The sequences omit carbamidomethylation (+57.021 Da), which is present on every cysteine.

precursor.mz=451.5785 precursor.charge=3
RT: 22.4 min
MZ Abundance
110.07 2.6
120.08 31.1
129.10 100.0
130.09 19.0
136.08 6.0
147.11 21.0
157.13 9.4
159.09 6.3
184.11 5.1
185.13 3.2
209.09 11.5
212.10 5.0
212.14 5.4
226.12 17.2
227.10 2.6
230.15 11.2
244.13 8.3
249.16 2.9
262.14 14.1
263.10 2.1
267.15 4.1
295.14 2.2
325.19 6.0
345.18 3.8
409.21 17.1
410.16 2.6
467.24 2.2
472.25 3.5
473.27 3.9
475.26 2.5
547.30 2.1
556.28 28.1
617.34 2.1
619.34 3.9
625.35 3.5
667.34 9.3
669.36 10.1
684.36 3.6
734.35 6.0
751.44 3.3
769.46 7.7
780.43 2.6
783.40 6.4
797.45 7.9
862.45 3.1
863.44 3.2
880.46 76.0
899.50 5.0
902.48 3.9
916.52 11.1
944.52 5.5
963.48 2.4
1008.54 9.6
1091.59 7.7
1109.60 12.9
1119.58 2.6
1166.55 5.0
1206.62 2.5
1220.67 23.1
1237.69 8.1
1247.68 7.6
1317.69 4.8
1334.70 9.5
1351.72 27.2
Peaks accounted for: 147.11 y1 +K | 262.14 y2 +D | 409.21 y3 +F | 556.28 y4 +F | 669.36 y5 +L | 783.40 y6 +N | 880.46 y7 +P | 1008.54 y8 +K | 1109.60 y9 +T | 1237.69 y10 +K | 244.13 b2 +DK | 345.18 b3 +T | 473.27 b4 +K | 684.36 b6 +PN | 797.45 b7 +L | 944.52 b8 +F | 1091.59 b9 +F | 1206.62 b10 +D | 129.10 y1-H2O | 130.09 y1-NH3 | 862.45 y7-H2O | 1220.67 y10-NH3 | 226.12 b2-H2O | 227.10 b2-NH3 | 667.34 b6-NH3 | 780.43 b7-NH3 | 916.52 a8 | 184.11 internal-PN-CO | 212.10 internal-PN | 212.14 internal-KT-H2O | 230.15 internal-KT | 263.10 internal-FD | 267.15 internal-FF-CO | 295.14 internal-FF | 325.19 internal-PNL | 472.25 internal-PNLF | 734.35 internal-PNLFFD | 120.08 imm. F
Sequence: DKTKPNLFFDK
Reliability: 99%
Mass error: +0.1 ppm
Explained intensity: 78%
Backbone bonds with an ion: 10 of 10
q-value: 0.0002
Observed mass: 1351.714 Da
Order taken from the database: none

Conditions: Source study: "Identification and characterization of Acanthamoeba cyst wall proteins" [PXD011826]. Sample from Acanthamoeba castellanii str. Neff. Sample details: strain: Neff; material: purified mature cyst walls. Digested with trypsin.